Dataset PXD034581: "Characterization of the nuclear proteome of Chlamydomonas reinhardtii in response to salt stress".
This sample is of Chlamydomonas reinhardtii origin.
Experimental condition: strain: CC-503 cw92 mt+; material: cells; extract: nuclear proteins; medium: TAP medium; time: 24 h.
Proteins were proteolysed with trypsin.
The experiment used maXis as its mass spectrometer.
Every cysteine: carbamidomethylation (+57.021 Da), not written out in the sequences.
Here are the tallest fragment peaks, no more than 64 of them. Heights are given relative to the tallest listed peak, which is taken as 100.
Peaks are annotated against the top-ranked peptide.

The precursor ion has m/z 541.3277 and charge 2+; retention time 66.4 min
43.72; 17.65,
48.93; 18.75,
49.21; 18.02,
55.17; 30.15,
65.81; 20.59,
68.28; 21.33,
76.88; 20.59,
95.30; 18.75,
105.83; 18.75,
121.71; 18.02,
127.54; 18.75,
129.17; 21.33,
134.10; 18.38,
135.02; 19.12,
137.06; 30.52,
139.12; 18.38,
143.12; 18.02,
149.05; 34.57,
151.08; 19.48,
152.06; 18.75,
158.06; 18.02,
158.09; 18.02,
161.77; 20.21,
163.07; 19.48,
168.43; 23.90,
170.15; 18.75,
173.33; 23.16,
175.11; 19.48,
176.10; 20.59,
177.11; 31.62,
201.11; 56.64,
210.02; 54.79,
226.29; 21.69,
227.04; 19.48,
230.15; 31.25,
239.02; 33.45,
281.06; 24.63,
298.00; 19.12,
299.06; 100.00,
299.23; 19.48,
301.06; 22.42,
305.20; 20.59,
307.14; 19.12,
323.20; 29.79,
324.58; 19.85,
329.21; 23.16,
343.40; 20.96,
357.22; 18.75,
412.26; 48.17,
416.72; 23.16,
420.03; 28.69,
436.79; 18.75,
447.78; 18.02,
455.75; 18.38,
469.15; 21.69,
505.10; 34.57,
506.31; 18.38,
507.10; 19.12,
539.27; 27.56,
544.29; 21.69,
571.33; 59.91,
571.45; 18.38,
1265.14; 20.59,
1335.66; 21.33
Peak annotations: 571.33 (y(4)) | 412.26 (b(4)) | 158.09 (y(1)-17) | 143.12 (a(2))
Suggested sequence: AVQLVPWIR (90%)
Calculated mass: 1080.6444 Da
Precursor mass error: -3.3 ppm
Intensity explained: 9%
Cleavages seen: 2 of 8
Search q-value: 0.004
Organism: Chlamydomonas reinhardtii
Observed mass: 1080.641 Da